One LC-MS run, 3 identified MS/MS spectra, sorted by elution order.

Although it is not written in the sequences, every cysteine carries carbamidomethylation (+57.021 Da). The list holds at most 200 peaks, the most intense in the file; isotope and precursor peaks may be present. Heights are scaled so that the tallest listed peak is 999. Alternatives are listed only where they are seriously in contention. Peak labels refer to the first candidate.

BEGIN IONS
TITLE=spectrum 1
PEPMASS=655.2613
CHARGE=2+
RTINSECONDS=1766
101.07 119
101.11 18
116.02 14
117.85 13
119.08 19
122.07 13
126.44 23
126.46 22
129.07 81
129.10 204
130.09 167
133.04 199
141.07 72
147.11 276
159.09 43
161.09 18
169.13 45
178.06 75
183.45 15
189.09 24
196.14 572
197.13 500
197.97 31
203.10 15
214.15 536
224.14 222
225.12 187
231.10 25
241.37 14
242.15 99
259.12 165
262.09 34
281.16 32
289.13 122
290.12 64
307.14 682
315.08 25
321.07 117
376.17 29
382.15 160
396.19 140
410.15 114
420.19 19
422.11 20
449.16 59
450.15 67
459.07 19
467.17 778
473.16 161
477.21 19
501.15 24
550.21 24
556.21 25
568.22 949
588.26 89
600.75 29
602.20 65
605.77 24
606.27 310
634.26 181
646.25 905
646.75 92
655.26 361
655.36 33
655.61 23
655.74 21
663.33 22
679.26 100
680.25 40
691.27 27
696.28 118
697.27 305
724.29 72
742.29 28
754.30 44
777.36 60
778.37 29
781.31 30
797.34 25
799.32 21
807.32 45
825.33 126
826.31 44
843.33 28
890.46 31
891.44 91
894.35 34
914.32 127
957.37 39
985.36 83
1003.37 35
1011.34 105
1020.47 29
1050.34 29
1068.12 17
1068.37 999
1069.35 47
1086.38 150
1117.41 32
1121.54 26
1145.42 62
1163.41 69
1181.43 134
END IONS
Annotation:
a1 101.07
K immonium 101.11
y1-H2O 129.10
y1-NH3 130.09
C(cam) immonium 133.04
y1 147.11
W immonium 159.09
a2 214.15
b2-H2O 224.14
b2-NH3 225.12
b2 242.15
internal-TC 262.09
b3-H2O 281.16
y2-H2O 289.13
y2-NH3 290.12
y2 307.14
internal-GD(-18.01)C 315.08
internal-CC 321.07
b4 396.19
internal-TCC 422.11
y6-NH3(2+) 449.16
y3-NH3 450.15
y3 467.17
y4-H2O 550.21
b5 556.21
y4 568.22
p-H2O(2+) 646.25
p-H2O(2+) M+1 646.75
p(2+) 655.26
b6-H2O 724.29
b6 742.29
y5 754.30
b7-H2O 825.33
b7-NH3 826.31
b7 843.33
y6 914.32
b8-H2O 985.36
b8 1003.37
y7 1011.34
y8-H2O 1050.34
y8 1068.37
b9-H2O 1145.42
b9 1163.41
y9 1181.43
Call: QLGD(-18.01)CWTCCK [90%]

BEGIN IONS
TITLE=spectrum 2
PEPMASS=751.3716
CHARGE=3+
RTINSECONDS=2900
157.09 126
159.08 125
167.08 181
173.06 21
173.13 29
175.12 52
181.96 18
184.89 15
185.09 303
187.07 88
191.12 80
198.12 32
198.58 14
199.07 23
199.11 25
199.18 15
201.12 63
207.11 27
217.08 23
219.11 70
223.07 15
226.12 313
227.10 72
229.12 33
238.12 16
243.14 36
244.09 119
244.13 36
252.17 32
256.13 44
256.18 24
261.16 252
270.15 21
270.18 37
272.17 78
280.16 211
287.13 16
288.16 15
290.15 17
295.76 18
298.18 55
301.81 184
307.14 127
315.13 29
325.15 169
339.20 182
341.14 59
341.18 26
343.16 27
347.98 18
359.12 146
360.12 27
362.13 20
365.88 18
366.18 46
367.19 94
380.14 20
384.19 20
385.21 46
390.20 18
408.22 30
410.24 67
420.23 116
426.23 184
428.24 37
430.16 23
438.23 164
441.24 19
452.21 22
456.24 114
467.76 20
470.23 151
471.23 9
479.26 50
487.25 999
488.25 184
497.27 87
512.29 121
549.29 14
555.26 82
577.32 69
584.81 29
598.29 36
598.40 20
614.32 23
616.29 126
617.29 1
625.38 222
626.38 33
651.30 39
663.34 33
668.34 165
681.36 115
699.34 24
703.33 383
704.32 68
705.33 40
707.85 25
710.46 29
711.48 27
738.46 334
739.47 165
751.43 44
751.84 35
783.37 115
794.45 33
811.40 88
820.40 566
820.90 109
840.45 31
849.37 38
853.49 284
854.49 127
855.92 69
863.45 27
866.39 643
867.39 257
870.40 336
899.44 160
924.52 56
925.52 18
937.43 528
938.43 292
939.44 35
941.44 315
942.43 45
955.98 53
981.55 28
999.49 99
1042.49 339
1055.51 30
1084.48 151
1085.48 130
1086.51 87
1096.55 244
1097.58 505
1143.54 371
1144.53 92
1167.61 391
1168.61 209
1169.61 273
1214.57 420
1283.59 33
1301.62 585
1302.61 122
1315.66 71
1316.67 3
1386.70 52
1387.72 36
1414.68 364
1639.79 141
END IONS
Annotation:
y2-H2O 243.14
internal-DAG 244.09
y4(2+) 244.13
b2 256.18
y2 261.16
internal-AGDA 315.13
internal-PEN 341.14
y6-H2O(2+) 343.16
internal-DAGD 359.12
internal-DAGD M+1 360.12
internal-YSE-H2O 362.13
internal-YSE 380.14
y3 390.20
y4-NH3 470.23
y4-NH3 M+1 471.23
y4 487.25
y4 M+1 488.25
b4 512.29
y5 616.29
y5 M+1 617.29
b5 625.38
b5 M+1 626.38
y6 703.33
b6 738.46
b6 M+1 739.47
y7-NH3 849.37
b7 853.49
b7 M+1 854.49
y7 866.39
y7 M+1 867.39
y16(2+) 870.40
b8 924.52
b8 M+1 925.52
y8 937.43
y8 M+1 938.43
y8 M+2 939.44
b9 981.55
y9 1084.48
y9 M+1 1085.48
b11 1167.61
b11 M+1 1168.61
b11 M+2 1169.61
Call: VRQQLIDAGDAFAYSEPENK isolated at M+1 [99%]

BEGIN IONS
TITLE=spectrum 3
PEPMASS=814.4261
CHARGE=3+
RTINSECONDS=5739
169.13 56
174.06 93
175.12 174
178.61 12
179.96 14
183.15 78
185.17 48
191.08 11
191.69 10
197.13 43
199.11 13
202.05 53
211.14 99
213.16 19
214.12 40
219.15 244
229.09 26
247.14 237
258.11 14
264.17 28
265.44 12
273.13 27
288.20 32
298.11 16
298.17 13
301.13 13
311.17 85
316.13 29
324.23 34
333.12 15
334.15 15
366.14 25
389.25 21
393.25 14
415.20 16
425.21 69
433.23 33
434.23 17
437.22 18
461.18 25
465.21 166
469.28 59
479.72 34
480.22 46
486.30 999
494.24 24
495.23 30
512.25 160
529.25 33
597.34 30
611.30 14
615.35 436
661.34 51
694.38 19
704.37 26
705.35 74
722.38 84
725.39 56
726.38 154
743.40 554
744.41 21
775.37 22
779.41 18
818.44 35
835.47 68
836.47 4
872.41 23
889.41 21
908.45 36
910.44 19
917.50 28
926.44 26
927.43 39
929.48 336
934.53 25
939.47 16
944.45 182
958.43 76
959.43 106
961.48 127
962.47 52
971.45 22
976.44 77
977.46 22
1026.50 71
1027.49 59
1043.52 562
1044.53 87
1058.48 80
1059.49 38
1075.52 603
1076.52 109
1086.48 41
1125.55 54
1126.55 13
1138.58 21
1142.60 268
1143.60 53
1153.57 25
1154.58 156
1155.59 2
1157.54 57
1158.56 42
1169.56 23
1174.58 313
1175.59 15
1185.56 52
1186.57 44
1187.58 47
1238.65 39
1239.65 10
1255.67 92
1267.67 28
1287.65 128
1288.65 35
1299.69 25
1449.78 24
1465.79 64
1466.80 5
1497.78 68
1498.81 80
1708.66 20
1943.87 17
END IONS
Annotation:
y1 175.12
internal-PL-CO 183.15
internal-LV-CO 185.17
internal-PV 197.13
internal-PT 199.11
internal-PL 211.14
internal-LV 213.16
internal-VN 214.12
a2 219.15
internal-NN 229.09
b2 247.14
internal-QE 258.11
internal-NW-CO 273.13
y2 288.20
internal-SPL 298.17
internal-NW 301.13
internal-PVN 311.17
internal-W(+31.99)P 316.13
internal-PLL 324.23
internal-FW(+31.99) 366.14
y3 389.25
internal-W(+31.99)PV 415.20
internal-PVNN 425.21
a3 437.22
b3 465.21
y4-NH3 469.28
y4 486.30
internal-PVNNS 512.25
y5-H2O 597.34
y5 615.35
b5 661.34
y6-H2O 725.39
y6-NH3 726.38
y6 743.40
y6 M+1 744.41
b6 775.37
b7 889.41
y7 929.48
b8-H2O 958.43
b8-NH3 959.43
b8 976.44
y8-NH3 1026.50
y8 1043.52
y8 M+1 1044.53
y9 1142.60
y9 M+1 1143.60
b10-NH3 1169.56
y10-NH3 1238.65
y10-NH3 M+1 1239.65
y10 1255.67
Call: VFW(+31.99)PVNNSPLLVNWQEPTLR [90%]

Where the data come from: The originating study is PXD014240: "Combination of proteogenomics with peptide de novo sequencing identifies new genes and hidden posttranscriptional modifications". Organism: Sordaria macrospora. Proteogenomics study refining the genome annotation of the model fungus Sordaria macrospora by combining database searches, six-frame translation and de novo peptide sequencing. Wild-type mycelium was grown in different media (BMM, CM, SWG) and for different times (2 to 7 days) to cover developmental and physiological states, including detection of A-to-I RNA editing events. Recorded for this sample: strain: R19027 (wild type); genotype: wild type; genome: PRJNA391581; material: mycelium; time: 7 days; medium: BMM liquid medium; method: trypsin digestion, pH 8. For digestion, trypsin was used.